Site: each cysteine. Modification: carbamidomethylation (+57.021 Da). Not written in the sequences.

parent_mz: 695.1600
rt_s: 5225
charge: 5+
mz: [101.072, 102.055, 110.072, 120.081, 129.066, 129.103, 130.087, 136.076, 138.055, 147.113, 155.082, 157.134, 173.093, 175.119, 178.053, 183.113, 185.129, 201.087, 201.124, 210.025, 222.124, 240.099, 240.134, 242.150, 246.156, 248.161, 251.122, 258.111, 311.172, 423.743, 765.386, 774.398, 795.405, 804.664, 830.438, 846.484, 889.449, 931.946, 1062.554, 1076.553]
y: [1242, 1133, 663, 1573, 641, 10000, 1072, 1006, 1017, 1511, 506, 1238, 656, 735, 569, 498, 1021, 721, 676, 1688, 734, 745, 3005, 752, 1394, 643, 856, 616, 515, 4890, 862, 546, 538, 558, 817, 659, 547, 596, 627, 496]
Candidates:
- EKAENEKIQNEQLEKLQEQVTDLRSQNTK selected as M+1 | 55%
Assigned peaks: 147.113 y1, 248.161 y2, 846.484 y7, 423.743 y7 2+, 1062.554 y9, 830.438 y14 2+, 129.103 y1-H2O, 130.087 y1-NH3, 173.093 y3-NH3 2+, 765.386 y13-NH3 2+, 240.134 b2-H2O, 311.172 b3-H2O, 102.055 a1, 101.072 immonium Q

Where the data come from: The sample derives from Homo sapiens. Recorded for this sample: material: peripheral blood mononuclear cells; treatment: untreated control; extract: nuclear proteins; method: Q Exactive LC-MS/MS. Enzymatic digestion was performed using trypsin. The experiment used HCD for fragmentation.